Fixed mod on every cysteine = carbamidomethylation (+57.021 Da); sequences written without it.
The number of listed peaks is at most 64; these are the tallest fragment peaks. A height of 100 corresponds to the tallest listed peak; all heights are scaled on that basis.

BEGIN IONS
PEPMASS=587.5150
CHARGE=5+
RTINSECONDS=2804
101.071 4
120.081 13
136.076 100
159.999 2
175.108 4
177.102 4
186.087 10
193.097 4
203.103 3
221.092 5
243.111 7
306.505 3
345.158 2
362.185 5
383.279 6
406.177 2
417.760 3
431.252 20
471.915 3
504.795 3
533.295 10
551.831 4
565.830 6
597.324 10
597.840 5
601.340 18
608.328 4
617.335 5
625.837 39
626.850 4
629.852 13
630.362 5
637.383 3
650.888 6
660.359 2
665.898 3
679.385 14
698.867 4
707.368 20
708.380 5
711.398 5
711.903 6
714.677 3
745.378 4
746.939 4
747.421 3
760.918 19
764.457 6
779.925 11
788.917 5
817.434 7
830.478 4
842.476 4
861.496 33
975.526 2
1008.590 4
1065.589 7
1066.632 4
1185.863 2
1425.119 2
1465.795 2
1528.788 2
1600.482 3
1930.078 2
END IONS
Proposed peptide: ILRPKPDYFAVGYYGQGFPSFLRNK (prob. 0.90)
Modified residues: none
Calculated monoisotopic mass: 2932.5388 Da
Mass error: -0.1 ppm
Explained intensity: 65%
Backbone bonds with an ion: 8 of 24
Order not fixed by the main ion series: I1-R3, P4-A10, V11-G12, G17-F18, P19-K25
Fragment annotation: [(101.071, "immonium Q"), (120.081, "immonium F"), (136.076, "immonium Y"), (186.087, "GQ internal"), (193.097, "GY-CO internal"), (221.092, "GY internal"), (243.111, "GQG internal"), (383.279, "b3+"), (431.252, "y7++"), (471.915, "y12+++"), (533.295, "y9++"), (597.324, "y10++"), (601.340, "b10++"), (625.837, "y11++"), (679.385, "b12++"), (707.368, "y12++"), (747.421, "y6-NH3+"), (760.918, "b13++"), (861.496, "y7+"), (1065.589, "y9+")]

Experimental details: The sample is from Homo sapiens. Proteolysis: trypsin. Peptides were fragmented with HCD.